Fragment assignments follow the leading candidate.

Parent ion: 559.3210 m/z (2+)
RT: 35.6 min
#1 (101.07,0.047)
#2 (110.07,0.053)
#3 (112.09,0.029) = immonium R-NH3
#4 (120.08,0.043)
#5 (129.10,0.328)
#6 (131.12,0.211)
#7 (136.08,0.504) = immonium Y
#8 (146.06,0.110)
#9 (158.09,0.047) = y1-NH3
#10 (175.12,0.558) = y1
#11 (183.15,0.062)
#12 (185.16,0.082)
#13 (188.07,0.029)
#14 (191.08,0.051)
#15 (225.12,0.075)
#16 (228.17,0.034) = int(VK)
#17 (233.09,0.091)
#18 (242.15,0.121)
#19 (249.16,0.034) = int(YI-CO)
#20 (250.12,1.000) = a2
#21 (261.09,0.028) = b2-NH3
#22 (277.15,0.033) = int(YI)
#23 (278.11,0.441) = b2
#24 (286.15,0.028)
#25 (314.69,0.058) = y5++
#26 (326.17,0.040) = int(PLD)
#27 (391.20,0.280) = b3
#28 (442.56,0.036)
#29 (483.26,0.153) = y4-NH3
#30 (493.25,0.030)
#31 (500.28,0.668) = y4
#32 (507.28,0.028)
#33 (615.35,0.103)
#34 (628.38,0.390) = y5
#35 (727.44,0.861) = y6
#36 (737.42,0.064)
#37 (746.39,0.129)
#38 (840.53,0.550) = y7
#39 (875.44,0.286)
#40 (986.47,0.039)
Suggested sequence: NYIVKPLDR, probability 99%
Share of listed intensity explained: 74%
Bond coverage: 5 of 8
Observed mass: 1116.627 Da
Stretches of unproven order: N1-Y2, P6-D8

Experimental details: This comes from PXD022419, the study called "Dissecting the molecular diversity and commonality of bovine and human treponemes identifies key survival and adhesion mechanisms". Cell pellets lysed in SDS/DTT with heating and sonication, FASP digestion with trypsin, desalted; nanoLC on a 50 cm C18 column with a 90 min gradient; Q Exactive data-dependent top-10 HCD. The sample: material: cell pellet. Protein digestion was performed with trypsin. For these measurements the instrument was Q Exactive.